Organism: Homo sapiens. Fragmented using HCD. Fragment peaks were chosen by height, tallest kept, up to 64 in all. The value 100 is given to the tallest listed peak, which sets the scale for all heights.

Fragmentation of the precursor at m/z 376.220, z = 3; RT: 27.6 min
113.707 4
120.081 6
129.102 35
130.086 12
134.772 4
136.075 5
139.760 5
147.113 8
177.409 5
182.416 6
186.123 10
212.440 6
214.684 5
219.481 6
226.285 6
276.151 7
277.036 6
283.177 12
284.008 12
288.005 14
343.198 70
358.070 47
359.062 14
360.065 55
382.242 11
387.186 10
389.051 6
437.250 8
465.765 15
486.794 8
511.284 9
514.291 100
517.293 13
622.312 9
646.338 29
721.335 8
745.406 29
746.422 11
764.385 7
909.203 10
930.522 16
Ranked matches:
#1 VPGKVELQEK, 0.99
Molecular formula: C50H87N13O16
Monoisotopic mass: 1125.6394 Da
From protein: Regulator of chromosome condensation (RCC1, P18754)
Position in protein: 111-120
Neutral mass: 1125.638 Da
Stretches of unproven order: L7-Q8
Annotation:
- y(1)-H2O, 129.102
- y(1)-NH3, 130.086
- y(1), 147.113
- y(2), 276.151
- int. PGK, 283.177
- y(9)+++, 343.198
- b(4), 382.242
- y(3)-NH3, 387.186
- y(7)++, 437.250
- y(8)++, 465.765
- int. PGKVE, 511.284
- y(9)++, 514.291
- y(4), 517.293
- y(5), 646.338
- y(6), 745.406
- y(8), 930.522